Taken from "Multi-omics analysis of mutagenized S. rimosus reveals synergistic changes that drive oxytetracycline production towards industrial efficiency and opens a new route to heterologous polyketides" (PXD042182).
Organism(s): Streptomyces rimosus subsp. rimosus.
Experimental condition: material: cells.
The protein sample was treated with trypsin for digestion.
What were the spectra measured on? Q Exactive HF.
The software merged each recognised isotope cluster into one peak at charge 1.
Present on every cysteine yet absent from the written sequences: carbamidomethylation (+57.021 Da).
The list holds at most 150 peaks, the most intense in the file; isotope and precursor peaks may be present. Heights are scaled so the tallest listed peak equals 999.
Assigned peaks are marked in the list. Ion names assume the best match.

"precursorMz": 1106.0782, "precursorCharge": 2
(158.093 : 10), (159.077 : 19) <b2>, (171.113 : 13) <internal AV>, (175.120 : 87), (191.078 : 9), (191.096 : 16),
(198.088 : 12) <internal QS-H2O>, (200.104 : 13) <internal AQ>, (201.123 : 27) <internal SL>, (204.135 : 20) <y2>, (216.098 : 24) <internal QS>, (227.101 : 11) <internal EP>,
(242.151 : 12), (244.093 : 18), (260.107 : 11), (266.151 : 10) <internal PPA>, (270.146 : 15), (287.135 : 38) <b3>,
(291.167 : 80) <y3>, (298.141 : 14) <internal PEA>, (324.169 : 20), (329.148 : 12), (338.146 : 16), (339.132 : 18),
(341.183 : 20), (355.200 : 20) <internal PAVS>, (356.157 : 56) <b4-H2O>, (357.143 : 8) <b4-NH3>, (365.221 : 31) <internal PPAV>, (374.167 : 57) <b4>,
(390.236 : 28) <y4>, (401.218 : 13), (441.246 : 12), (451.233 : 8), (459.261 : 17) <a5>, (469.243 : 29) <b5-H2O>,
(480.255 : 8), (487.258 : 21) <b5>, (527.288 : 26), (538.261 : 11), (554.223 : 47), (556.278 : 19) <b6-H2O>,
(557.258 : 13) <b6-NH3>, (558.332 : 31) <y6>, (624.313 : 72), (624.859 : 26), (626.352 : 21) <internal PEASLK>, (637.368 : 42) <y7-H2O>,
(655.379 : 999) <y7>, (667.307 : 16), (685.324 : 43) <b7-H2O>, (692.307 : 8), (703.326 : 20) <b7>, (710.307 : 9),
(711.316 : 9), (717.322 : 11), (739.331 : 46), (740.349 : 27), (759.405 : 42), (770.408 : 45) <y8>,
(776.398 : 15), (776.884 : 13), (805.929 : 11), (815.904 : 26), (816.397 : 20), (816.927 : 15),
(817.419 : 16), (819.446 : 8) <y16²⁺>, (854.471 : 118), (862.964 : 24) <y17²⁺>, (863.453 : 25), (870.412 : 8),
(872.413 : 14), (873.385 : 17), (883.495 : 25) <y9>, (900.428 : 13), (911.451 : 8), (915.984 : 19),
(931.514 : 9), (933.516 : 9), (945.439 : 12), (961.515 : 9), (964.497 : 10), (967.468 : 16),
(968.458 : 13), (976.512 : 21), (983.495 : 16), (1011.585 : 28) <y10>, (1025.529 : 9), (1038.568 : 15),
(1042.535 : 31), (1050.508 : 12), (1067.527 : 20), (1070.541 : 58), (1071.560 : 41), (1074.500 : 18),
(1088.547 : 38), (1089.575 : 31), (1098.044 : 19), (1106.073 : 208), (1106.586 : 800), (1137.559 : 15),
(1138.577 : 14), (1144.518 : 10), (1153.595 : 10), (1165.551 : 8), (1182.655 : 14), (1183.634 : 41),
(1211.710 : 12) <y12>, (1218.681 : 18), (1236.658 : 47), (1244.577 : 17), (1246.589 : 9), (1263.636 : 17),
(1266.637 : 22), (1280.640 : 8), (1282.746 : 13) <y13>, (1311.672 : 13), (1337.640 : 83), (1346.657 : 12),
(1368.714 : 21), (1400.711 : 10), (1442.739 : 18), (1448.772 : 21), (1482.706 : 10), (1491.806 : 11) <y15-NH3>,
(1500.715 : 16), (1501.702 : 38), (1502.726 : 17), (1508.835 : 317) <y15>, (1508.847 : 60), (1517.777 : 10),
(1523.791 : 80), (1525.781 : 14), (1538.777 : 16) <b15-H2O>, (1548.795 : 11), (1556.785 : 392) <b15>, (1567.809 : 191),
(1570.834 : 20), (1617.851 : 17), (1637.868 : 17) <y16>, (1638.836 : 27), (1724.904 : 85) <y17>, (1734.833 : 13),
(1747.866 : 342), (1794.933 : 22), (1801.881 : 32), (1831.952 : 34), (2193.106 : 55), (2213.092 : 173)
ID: SAQSLSEPEASLKLDPPAVSGK (0.99)
Modifications: none
Calculated mass: 2210.1430 Da
Share of listed intensity explained: 40%
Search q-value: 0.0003
Protein match: TQXA domain-containing protein (SRIMR7_26685, A0ABY3Z6I0)
Protein positions: 185-206